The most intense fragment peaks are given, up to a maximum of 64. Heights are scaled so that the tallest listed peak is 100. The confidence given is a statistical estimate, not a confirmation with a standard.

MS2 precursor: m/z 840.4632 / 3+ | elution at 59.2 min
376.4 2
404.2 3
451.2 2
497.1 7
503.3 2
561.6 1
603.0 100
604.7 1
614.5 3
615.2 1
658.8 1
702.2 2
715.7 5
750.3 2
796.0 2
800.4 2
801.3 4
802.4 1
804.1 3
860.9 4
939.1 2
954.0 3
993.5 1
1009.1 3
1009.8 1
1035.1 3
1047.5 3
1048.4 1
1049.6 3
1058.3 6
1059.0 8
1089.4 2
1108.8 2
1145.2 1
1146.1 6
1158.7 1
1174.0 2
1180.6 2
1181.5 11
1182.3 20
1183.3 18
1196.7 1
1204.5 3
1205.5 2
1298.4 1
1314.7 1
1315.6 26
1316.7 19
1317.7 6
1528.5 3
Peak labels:
* 451.2 = y1 +K[TMTpro]
* 614.5 = y2 +Y
* 800.4 = y3 +W
* 1089.4 = y5 +C[Carbamidomethyl]E
* 1315.6 = y7 +PE
* 1009.1 = y11++
* 404.2 = b1 +[TMTpro]-V
* 503.3 = b2 +V
* 497.1 = b4++ +GK[TMTpro]
* 603.0 = b6++ +PD
* 796.0 = b9++ +PEC[Carbamidomethyl]
* 1035.1 = b12++ +EWY
* 1049.6 = y12-H2O++
* 1316.7 = y7 isotope
Candidate sequences:
#1 [TMTpro]-VVGK[TMTpro]PDPEC[Carbamidomethyl]EWYK[TMTpro] (99%)
Modifications: a TMTpro tag on the N-terminus, a TMTpro tag on K4, carbamidomethylation on C9 and a TMTpro tag on K13 | Molecular formula: C97[13C]21H182N20[15N]6O31S | Matched intensity: 57% | Bonds covered: 9 of 12 | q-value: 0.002 | From protein: Titin (TTN, Q8WZ42) | Protein positions: 2101-2113 | Neutral mass: 2518.368 Da

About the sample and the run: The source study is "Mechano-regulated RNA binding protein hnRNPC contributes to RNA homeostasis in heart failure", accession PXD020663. The sample was obtained from Homo sapiens. The digesting enzyme was trypsin. Recorded with CID fragmentation (instrument: Orbitrap Fusion Lumos). Fragments were measured at unit resolution, so match them within 0.5 m/z.